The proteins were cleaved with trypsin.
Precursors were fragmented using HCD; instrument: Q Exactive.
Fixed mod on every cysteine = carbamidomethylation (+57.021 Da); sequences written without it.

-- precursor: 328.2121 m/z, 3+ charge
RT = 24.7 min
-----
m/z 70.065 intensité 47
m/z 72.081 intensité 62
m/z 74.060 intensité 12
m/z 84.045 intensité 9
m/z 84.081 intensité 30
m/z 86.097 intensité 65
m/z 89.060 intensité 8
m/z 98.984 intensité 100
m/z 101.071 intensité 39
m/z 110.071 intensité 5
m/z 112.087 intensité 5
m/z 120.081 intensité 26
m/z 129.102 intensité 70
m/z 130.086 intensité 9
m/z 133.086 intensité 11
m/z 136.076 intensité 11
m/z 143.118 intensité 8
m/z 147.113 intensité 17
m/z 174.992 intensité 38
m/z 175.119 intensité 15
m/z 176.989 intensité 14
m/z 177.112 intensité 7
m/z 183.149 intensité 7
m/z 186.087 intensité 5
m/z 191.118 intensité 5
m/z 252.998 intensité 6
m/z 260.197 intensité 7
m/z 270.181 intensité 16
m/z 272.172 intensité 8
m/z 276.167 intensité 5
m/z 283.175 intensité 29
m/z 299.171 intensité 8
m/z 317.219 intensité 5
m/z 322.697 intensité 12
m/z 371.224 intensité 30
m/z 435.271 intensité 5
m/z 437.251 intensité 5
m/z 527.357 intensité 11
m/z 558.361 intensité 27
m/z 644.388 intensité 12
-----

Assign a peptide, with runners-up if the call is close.
IKPPFKPR (99%)

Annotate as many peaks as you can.
70.065  imm. P
84.081  imm. K-NH3
86.097  imm. L/I
112.087  imm. R-NH3
120.081  imm. F
175.119  y1
272.172  y2
283.175  b5-H2O++
322.697  y5++
371.224  y6++
435.271  y7++
644.388  y5

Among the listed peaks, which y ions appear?
y1, y2, y5, y6 and y7.

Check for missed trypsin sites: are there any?
No missed sites.

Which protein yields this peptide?
Protein kinase C epsilon type (Prkce, P16054), residues 681 to 688.

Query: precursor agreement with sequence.
The calculated m/z is 328.2114, so the error is +2.1 ppm.